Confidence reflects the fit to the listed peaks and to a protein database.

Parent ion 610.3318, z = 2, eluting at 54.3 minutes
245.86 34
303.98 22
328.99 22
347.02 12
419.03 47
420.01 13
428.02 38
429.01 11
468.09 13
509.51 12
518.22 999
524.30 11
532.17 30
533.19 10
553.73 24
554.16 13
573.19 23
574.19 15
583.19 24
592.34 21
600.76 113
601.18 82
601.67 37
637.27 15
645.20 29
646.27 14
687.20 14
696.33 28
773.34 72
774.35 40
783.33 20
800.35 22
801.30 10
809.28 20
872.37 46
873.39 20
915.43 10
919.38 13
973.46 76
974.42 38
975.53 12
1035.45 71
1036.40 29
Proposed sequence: IAPEILDGTYK [99%]
Error: -0.5 ppm
Backbone bonds with an ion: 4 of 10
Observed mass: 1218.649 Da
Order not shown by the fragments: P3-I5, D7-K11
Ions assigned:
245.86 34 ?
303.98 22 ?
328.99 22 ?
347.02 12 ?
419.03 47 ?
420.01 13 ?
428.02 38 ?
429.01 11 ?
468.09 13 ?
509.51 12 ?
518.22 999 y9++
524.30 11 ?
532.17 30 ?
533.19 10 ?
553.73 24 y10++
554.16 13 ?
573.19 23 ?
574.19 15 ?
583.19 24 y5+
592.34 21 ?
600.76 113 ?
601.18 82 p-H2O++
601.67 37 ?
637.27 15 ?
645.20 29 ?
646.27 14 ?
687.20 14 ?
696.33 28 y6+
773.34 72 ?
774.35 40 ?
783.33 20 ?
800.35 22 ?
801.30 10 ?
809.28 20 ?
872.37 46 ?
873.39 20 ?
915.43 10 ?
919.38 13 ?
973.46 76 ?
974.42 38 ?
975.53 12 ?
1035.45 71 y9+
1036.40 29 y9+ 13C

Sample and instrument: Sampled organism(s): Rhizobium cf. leguminosarum. Experimental condition: material: whole cell lysate; treatment: sulfoquinovose. The digest was prepared with trypsin. Fragment spectra were generated by CID and measured on LTQ Orbitrap Elite. Fragment m/z values are accurate only to about 0.5.